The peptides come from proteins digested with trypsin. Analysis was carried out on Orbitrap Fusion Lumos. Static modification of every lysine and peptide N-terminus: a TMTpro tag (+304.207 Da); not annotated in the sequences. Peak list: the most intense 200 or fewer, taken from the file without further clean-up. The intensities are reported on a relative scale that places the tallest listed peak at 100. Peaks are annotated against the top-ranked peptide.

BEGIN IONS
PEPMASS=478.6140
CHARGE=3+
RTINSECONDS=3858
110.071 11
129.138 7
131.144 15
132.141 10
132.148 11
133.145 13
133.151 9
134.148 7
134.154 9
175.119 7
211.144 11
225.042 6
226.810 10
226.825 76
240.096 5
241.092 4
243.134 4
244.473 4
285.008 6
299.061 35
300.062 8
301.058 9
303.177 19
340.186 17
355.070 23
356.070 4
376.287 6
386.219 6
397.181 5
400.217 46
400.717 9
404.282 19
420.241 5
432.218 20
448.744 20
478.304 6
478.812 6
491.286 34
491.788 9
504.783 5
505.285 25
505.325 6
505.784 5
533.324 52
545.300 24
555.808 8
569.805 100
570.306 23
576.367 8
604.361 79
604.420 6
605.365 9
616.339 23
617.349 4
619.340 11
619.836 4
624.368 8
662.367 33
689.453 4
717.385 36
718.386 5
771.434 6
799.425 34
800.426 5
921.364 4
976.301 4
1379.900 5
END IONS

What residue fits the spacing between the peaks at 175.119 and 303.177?
The gap amounts to 128.058; the matching residue is glutamine (Q) at residue mass 128.059.

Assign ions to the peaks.
y1+ 175.119, y2+ 303.177, y3+ 432.218, y4+ 545.300, y5+ 616.339, y6+ 717.385, b1+ 404.282, b2+ 533.324, b3+ 604.361, a1+ 376.287, a2+ 505.325, a3+ 576.367, reporter 129.138, reporter 131.144, reporter 132.141, reporter 132.148, reporter 133.145, reporter 133.151, reporter 134.148, reporter 134.154, b3+ iso1 605.365, y6+ iso1 718.386

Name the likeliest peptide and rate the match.
VEAITAIEQR 99%

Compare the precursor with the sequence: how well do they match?
Theoretical m/z 478.6143; mass error -0.6 ppm.

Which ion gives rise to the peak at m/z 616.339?
The identity of the m/z 616.339 peak is y5+: the last 5 residues (AIEQR), charge 1+.

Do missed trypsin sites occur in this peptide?
None present.